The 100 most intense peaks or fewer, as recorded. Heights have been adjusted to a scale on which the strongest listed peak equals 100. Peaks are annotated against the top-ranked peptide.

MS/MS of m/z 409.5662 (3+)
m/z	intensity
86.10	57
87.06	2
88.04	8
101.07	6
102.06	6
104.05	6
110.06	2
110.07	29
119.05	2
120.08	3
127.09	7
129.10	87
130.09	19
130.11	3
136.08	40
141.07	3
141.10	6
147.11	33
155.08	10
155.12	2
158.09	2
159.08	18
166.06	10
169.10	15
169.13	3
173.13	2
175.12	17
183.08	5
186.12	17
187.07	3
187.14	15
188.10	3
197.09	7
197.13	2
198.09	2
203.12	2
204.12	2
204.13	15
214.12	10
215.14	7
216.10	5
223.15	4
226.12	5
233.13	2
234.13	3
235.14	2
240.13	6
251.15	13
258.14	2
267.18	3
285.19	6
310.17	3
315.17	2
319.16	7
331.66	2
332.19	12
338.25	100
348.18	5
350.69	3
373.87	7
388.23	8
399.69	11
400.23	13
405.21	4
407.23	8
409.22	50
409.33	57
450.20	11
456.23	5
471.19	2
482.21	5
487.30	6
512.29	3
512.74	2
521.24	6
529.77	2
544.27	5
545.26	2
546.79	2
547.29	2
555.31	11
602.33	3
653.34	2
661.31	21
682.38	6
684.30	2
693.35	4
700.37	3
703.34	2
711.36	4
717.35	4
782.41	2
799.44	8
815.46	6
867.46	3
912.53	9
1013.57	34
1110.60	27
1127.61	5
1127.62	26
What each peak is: 86.10 -> immonium L/I; 87.06 -> immonium N; 88.04 -> immonium D; 101.07 -> immonium Q; 129.10 -> y1-18; 130.09 -> y1-17; 130.11 -> y1-18 M+1; 147.11 -> y1; 186.12 -> a2; 197.09 -> b2-17; 214.12 -> b2; 258.14 -> y2-17; 315.17 -> b3; 332.19 -> y3; 350.69 -> y6^2+; 544.27 -> y5; 555.31 -> y10-18^2+; 700.37 -> y6; 782.41 -> y7-17; 799.44 -> y7; 912.53 -> y8; 1013.57 -> y9; 1110.60 -> y10-17; 1127.62 -> y10
Sequence: VNTLVRPDGQK (99%)
Monoisotopic mass: 1225.6779 Da
Cleavages seen: 8 of 10
Organism: Nematostella vectensis
Precursor neutral mass: 1225.677 Da

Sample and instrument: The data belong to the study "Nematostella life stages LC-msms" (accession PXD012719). Taxon: Nematostella vectensis. Protease: trypsin. Spectra from Q Exactive. Note that fragments of known charge are reported as if singly charged.